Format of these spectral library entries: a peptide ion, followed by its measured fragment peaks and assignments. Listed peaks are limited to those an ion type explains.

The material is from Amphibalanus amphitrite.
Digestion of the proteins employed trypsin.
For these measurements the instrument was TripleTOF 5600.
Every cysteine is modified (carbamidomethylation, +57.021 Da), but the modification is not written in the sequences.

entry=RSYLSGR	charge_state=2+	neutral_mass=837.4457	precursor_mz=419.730
{158.0986, 18} y1-17
{175.1248, 27} y1
{215.1187, 17} y2-17
{227.1189, 10} b2-17
{244.1495, 7} b2
{302.1537, 25} y3-17
{319.1784, 14} y3
{407.2072, 15} b3
{410.7215, 7} precursor-18(2+)
{411.2204, 100} precursor-17(2+)
{432.2601, 18} y4
{492.2908, 15} a4
{520.2833, 17} b4
{595.3158, 22} y5
{607.3157, 14} b5
{636.3445, 16} a6
{664.3384, 27} b6
{665.3238, 12} y6-17
{682.3511, 98} y6
//
Assignment confidence: 0.99

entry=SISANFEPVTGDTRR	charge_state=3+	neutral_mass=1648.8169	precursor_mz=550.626
{173.1330, 48} a2
{175.1221, 4} y1
{201.1290, 14} b2
{234.1308, 3} NF-28 internal
{258.1649, 2} TR internal
{262.1208, 2} NF internal
{270.1522, 4} b3-18
{288.1612, 4} b3
{333.1638, 2} ANF internal
{341.1875, 3} b4-18
{420.1917, 2} SANF internal
{432.2784, 10} y3
{451.2607, 9} y8(2+)
{470.2321, 4} PVTGD internal
{515.7703, 3} y9(2+)
{547.3031, 2} y4
{589.3304, 1} y10(2+)
{646.3262, 10} y11(2+)
{673.3571, 2} y12-17(2+)
{681.8499, 8} y12(2+)
{688.3517, 2} y6-17
{705.3757, 2} y6
{716.3466, 2} y13-18(2+)
{716.8610, 3} y13-17(2+)
{804.4592, 2} y7
{883.4553, 1} y8-18
{884.4423, 8} y8-17
{901.4780, 10} y8
{1012.5352, 2} y9-18
{1013.4924, 3} y9-17
{1177.5905, 10} y10
{1274.6125, 3} y11-17
{1291.6234, 2} y11
{1432.6514, 4} y13-17
{1449.7181, 100} y13
//
Assignment confidence: 0.99

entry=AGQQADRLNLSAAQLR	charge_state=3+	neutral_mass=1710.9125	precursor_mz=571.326
{129.0708, 10} b2
{175.1251, 9} y1
{186.0905, 10} GQ internal
{240.1064, 10} b3-17
{257.1293, 28} b3
{271.1822, 4} y2-17
{288.2082, 3} y2
{343.1723, 3} ADR internal
{385.1911, 10} b4
{416.2576, 6} y3
{456.2200, 5} b5
{477.7603, 4} b9(2+)
{487.3003, 32} y4
{534.2891, 6} b10(2+)
{558.3427, 73} y5
{565.6456, 7} precursor-17(3+)
{627.3539, 5} y6-18
{645.3726, 100} y6
{719.3932, 4} y13-18(2+)
{719.8824, 8} y13-17(2+)
{727.3466, 4} b7
{758.4560, 26} y7
{783.9421, 3} y14-17(2+)
{792.4385, 5} y14(2+)
{812.4262, 5} y15-17(2+)
{820.9373, 5} y15(2+)
{821.4272, 4} y15(2+) iso1
{840.4291, 7} b8
{872.4859, 15} y8
{937.4662, 11} b9-17
{954.4707, 26} b9
{985.5595, 5} y9
{1067.5734, 3} b10
{1136.5764, 4} b11-18
{1141.6764, 15} y10
{1256.7156, 17} y11
{1309.7318, 6} y12-18
{1310.7015, 8} y12-17
{1327.7454, 84} y12
{1438.8020, 19} y13-17
{1455.8046, 95} y13
{1566.8110, 11} y14-17
{1583.8331, 3} y14
{1623.9049, 5} y15-17
//
Assignment confidence: 0.99

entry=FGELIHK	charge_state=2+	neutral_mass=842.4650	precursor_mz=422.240
{120.0846, 38} a1
{177.1038, 15} a2
{205.1019, 27} b2
{251.1584, 11} IH internal
{266.1652, 23} y2-18
{284.1783, 34} y2
{334.1577, 15} b3
{397.2594, 15} y3
{510.3501, 34} y4
{621.3727, 11} y5-18
{639.3896, 31} y5
{678.4019, 31} y6-18
{696.4053, 100} y6
//
Assignment confidence: 0.99

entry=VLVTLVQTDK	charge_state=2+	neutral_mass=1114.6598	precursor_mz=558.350
{147.1176, 1} y1
{173.1329, 2} VT-28 internal
{183.1180, 1} VT-18 internal
{185.1702, 59} a2
{201.1294, 6} VT internal
{212.1066, 1} QT-18 internal
{213.1656, 61} b2
{228.1399, 5} VQ internal
{230.1185, 1} QT internal
{262.1427, 4} y2
{296.2022, 11} LVT-18 internal
{312.2347, 9} b3
{314.2135, 10} LVT internal
{329.1870, 1} VQT internal
{341.2166, 2} LVQ internal
{345.1410, 2} QTD internal
{363.1909, 14} y3
{395.2710, 5} b4-18
{413.2818, 6} b4
{427.2950, 2} LVTL internal
{443.2617, 3} y8-18(2+)
{444.2147, 2} VQTD internal
{452.2588, 3} y8(2+)
{473.2428, 11} y4-18
{474.2234, 7} y4-17
{491.2509, 19} y4
{508.3553, 2} b5-18
{526.3692, 3} b5
{549.3353, 2} precursor-18(2+)
{572.2944, 1} y5-18
{590.3206, 29} y5
{685.3917, 2} y6-18
{703.3917, 14} y6
{786.4473, 2} y7-18
{787.4162, 2} y7-17
{804.4509, 100} y7
{885.5042, 5} y8-18
{903.5063, 84} y8
{998.6161, 2} y9-18
{1016.5908, 7} y9
//
Assignment confidence: 0.99